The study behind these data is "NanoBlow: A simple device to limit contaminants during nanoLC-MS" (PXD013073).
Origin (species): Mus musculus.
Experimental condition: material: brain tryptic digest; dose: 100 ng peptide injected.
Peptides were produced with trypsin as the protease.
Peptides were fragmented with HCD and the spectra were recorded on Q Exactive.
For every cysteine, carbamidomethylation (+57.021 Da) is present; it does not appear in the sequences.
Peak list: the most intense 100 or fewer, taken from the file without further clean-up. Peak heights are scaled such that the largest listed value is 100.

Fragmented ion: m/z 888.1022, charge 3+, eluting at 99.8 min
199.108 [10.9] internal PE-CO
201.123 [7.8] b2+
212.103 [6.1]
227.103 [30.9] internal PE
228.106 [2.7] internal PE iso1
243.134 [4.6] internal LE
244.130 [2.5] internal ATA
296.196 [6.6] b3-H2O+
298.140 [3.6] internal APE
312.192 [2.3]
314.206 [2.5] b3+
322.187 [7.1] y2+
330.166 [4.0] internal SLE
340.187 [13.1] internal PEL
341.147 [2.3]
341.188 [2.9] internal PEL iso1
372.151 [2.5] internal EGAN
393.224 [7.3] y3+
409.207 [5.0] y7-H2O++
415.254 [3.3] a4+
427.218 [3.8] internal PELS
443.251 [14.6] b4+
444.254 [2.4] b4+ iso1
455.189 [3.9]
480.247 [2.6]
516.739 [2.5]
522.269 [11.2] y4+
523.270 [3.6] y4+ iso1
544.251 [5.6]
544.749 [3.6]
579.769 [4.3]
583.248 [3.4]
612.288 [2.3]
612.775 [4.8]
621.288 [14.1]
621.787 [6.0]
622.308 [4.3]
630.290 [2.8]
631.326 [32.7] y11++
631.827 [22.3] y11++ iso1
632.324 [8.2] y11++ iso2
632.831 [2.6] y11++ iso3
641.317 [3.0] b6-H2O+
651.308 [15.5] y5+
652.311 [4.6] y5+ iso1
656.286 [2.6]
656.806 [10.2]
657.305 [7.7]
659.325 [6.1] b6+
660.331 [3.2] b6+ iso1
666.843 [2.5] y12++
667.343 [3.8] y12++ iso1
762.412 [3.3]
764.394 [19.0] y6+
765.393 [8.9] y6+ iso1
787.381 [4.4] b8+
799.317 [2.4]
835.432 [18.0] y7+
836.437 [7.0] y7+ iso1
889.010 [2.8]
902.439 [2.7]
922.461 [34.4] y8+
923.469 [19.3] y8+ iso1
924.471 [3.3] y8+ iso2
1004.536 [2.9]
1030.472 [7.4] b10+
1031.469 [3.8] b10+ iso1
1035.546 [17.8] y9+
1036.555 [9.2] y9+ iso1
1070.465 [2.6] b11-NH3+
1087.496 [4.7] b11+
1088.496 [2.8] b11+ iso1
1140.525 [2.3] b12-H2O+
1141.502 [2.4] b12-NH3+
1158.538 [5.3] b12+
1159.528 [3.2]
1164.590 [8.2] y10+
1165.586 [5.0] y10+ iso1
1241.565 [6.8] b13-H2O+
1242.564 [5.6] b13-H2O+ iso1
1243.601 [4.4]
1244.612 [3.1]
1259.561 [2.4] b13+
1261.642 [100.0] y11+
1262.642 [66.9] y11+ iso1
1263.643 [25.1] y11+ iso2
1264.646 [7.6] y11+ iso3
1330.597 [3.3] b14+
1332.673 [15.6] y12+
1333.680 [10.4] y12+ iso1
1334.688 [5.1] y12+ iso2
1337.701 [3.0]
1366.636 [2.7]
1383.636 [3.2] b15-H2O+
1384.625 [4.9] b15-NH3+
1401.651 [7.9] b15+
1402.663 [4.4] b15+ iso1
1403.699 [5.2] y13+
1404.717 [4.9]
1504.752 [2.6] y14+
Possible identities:
  LSLESEGANEGATAAPELSALEEAFR (very strong, 99%)
Chemical formula: C113H180N30O44
Precursor mass error: +2.9 ppm
Matched intensity: 85%
Bond coverage: 20 of 25
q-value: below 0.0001
Source protein: Tubulin polymerization-promoting protein (Tppp, Q7TQD2)
Protein's organism: Mus musculus
Measured neutral mass: 2661.285 Da